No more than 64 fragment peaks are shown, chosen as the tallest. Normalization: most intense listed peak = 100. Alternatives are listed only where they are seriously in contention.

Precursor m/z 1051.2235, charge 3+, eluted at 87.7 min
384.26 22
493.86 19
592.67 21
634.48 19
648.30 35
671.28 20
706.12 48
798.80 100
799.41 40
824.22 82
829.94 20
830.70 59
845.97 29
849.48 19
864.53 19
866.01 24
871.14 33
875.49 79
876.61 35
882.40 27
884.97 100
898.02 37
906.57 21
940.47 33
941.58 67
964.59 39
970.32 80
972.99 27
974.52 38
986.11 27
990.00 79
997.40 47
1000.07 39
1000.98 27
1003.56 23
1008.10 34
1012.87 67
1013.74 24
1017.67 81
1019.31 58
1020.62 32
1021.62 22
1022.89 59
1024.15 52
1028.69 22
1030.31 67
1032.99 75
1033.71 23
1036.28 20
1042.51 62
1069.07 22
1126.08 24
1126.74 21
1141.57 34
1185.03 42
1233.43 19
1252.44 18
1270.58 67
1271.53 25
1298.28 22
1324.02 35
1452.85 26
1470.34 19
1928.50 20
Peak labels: 798.80: b11(2+); 884.97: b13(2+); 970.32: b15(2+); 941.58: b14(2+); 1270.58: y9; 706.12: b9(2+); 997.40: y6; 1185.03: b19(2+); 1324.02: b21(2+); 648.30: b8(2+); 1020.62: b16(2+); 882.40: y5; 1271.53: y9 isotope; 1069.07: b17-18(2+); 1126.74: b18-18(2+); 864.53: y5-18; 493.86: b5(2+); 849.48: b12(2+); 1252.44: y9-18
Top hit: [+229.1629]-SSQPK[+229.1629]PVIDADTALGTDDVYDEK[+229.1629], very strong
Modified residues: a TMT 6/10/11-plex tag on the N-terminus, a TMT 6/10/11-plex tag on K5 and a TMT 6/10/11-plex tag on K23 | Monoisotopic mass: 3150.6541 Da | Precursor mass error: -1.7 ppm | Intensity explained: 33% | Backbone bonds with an ion: 13 of 22 | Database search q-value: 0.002 | Source protein: Potassium voltage-gated channel subfamily KQT member 5 (KCNQ5, Q9NR82) | Protein positions: 481-503 | Taxon: Homo sapiens

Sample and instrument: Taxonomy: Homo sapiens. Conditions of this sample: fraction: 17. Digestion was done with trypsin. Fragmentation: CID; instrument: Orbitrap Fusion Lumos. Fragment masses are of low resolution, good to about 0.5 m/z.